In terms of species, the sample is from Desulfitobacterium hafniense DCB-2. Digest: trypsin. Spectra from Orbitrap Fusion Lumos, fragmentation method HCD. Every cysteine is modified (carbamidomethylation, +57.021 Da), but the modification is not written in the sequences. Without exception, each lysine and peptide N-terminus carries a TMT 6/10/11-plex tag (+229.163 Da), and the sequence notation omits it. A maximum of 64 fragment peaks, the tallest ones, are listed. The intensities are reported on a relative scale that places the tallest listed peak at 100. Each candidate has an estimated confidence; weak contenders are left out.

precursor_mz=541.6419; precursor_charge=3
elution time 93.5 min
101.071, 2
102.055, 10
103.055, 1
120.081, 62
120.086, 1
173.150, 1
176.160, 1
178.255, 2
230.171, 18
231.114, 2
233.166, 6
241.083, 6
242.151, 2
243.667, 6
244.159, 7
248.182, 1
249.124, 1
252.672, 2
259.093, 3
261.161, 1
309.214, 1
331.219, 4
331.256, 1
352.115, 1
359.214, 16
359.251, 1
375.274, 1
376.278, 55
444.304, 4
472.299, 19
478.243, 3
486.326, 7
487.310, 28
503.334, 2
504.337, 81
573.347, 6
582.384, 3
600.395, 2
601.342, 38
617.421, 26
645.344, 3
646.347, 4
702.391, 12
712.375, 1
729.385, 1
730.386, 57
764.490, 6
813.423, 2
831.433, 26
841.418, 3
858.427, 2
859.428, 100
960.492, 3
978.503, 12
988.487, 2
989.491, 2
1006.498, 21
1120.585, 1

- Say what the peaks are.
  376.28 y1, 504.34 y2, 252.67 y2++, 617.42 y3, 309.21 y3++, 764.49 y4, 359.21 b1, 472.30 b2, 601.34 b3, 730.39 b4, 859.43 b5, 1006.50 b6, 359.25 y1-NH3, 486.33 y2-H2O, 487.31 y2-NH3, 244.16 y2-NH3++, 600.40 y3-NH3, 712.38 b4-H2O, 841.42 b5-H2O, 988.49 b6-H2O, 331.22 a1, 444.30 a2, 573.35 a3, 702.39 a4, 831.43 a5, 978.50 a6, 233.17 internal FL-CO, 241.08 internal EE-H2O, 242.15 internal LQ, 259.09 internal EE, 261.16 internal FL, 101.07 Imm-Q, 102.06 Imm-E, 120.08 Imm-F, 230.17 intact tag, 989.49 b6-H2O iso1

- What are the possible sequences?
    ELEEEFLQK [0.99]

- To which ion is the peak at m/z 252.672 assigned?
  m/z 252.672 is labelled y2++, which refers to the last 2 residues (QK), charge 2+.

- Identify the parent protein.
  Protein serine/threonine phosphatase (Dhaf_3847, B8FS75), residues 200 to 208.